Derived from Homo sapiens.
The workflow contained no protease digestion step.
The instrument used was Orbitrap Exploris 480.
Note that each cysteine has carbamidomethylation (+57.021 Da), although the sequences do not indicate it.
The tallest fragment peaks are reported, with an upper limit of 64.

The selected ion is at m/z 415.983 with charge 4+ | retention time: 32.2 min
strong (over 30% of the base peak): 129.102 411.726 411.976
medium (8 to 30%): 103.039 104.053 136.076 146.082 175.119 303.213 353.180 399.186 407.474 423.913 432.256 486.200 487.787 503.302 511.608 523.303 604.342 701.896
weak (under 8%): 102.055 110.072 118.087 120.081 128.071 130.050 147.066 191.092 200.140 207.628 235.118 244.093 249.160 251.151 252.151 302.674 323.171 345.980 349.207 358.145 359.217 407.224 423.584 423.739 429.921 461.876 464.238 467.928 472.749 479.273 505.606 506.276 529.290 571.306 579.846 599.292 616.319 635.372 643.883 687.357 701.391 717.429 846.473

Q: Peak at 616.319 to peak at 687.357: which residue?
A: The separation is 71.038, consistent with alanine (A) at residue mass 71.037.

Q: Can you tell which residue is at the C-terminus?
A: That is arginine (R).

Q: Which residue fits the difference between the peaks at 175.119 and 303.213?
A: The match is lysine (K): gap 128.094, residue mass 128.095.

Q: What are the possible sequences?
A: KMDQLAKELTAEKR
Conf.: confident, 99%

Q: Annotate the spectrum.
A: precursor-NH3⁴⁺ = 411.726, precursor-NH3⁴⁺+i = 411.976, y13³⁺ = 511.608, y9²⁺ = 523.303, y8²⁺ = 487.787, y3 = 432.256, y4 = 503.302, y5 = 604.342, b4-NH3 = 486.200, y2 = 303.213, Imm-M = 104.053, y1 = 175.119, y12²⁺+i = 701.896, Imm-E = 102.055, y10²⁺ = 579.846, y12²⁺ = 701.391, y7 = 846.473, y6 = 717.429, y12³⁺ = 467.928, y4²⁺ = 252.151, b5 = 616.319, b6 = 687.357, int(DQ) = 244.093, b10-NH3²⁺ = 571.306, int(AK) = 200.140, y6²⁺ = 359.217, y9³⁺ = 349.207, y7²⁺ = 423.739, y11²⁺ = 643.883, b5-NH3 = 599.292, b9²⁺ = 529.290, b8²⁺ = 472.749, b8-NH3²⁺ = 464.238, y3-H2O²⁺ = 207.628, b3-NH3 = 358.145, y11-NH3²⁺ = 635.372, y8-NH3²⁺ = 479.273, y5²⁺ = 302.674

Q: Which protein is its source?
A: Chromogranin-A (CHGA, P10645), residues 344 to 357.

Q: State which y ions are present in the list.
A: y1, y2, y3, y4, y5, y6, y7, y8, y9, y10, y11, y12 and y13.